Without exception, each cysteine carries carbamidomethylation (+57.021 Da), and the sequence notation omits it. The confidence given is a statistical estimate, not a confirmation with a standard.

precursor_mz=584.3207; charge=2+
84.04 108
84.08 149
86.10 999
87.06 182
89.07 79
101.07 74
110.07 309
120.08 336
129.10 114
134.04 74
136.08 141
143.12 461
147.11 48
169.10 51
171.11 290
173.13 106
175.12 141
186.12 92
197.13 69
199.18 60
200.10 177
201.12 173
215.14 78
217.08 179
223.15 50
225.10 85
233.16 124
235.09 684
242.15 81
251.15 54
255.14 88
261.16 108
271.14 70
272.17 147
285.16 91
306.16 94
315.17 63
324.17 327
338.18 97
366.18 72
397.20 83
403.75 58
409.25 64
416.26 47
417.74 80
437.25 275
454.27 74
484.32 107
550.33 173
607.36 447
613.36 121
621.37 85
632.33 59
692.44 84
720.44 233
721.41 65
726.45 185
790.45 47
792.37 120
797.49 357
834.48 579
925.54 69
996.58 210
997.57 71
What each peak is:
L/I immonium	86.10
N immonium	87.06
H immonium	110.07
y1	134.04
LG-CO internal	143.12
b2-H2O	169.10
LG internal	171.11
VT-CO internal	173.13
VT internal	201.12
y2-H2O	217.08
HL-CO internal	223.15
SH internal	225.10
y2	235.09
HL internal	251.15
GIN internal	285.16
b3-H2O	306.16
NVT internal	315.17
b3	324.17
SHL internal	338.18
a4	409.25
b8++	417.74
b4	437.25
b5	550.33
b6	607.36
a7	692.44
b7	720.44
b8	834.48
Assignment: VSHLLGINVTD, probability 99%
Modifications: none
Molecular formula: C51H86N14O17
Theoretical neutral mass: 1166.6295 Da
Explained intensity: 60%
Source protein: Myosin-9 (Myh9, Q62812)
Residues: 374-384
Cleavage: one end was not made by the enzyme
Order not fixed by the main ion series: V1-H3

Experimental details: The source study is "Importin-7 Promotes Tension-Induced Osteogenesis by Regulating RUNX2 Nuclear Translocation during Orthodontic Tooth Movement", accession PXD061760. The sample is from Rattus norvegicus. enzyme=trypsin. Mass spectrometer used: Q Exactive. Note that fragments of known charge are reported as if singly charged.